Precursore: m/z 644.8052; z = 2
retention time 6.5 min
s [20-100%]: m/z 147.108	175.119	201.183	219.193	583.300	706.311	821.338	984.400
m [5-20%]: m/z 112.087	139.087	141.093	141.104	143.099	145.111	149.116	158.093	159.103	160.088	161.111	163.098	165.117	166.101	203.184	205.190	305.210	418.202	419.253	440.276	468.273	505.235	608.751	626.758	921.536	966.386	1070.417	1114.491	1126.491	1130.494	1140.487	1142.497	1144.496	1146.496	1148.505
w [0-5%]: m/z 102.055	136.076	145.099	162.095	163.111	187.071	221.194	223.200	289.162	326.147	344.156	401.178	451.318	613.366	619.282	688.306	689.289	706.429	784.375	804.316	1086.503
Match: [iTRAQ8plex]-YDSNSGGER (prob. 99%)
Mods: an iTRAQ 8-plex tag on the N-terminus
Elemental formula: C45[13C]7H81N16[15N]O21
Theoretical neutral mass: 1287.5998 Da
Precursor error: -3.1 ppm
Cleavages seen: 6 of 8
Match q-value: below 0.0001
Organism: Acanthochromis polyacanthus
Observed mass: 1287.596 Da
Annotated peaks: 175.119 y1, 418.202 y4, 505.235 y5, 619.282 y6, 706.311 y7, 821.338 y8, 468.273 b1, 583.300 b2, 784.375 b4, 1114.491 b8, 158.093 y1-NH3, 344.156 y3-NH3, 401.178 y4-NH3, 688.306 y7-H2O, 689.289 y7-NH3, 804.316 y8-NH3, 440.276 a1, 1086.503 a8, 102.055 immonium E, 112.087 immonium R-NH3, 136.076 immonium Y, 305.210 intact tag

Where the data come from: The biological material was derived from Acanthochromis polyacanthus. The sample: material: whole brain; time: juvenile, 5 weeks old; extract: protein, tryptic peptides, SCX fractionated; mixed channels: control and elevated CO2 (short-term, long-term, inter-generational) for sensitive and tolerant parental phenotypes. Protein digestion was performed with trypsin. Instrument = Q Exactive HF.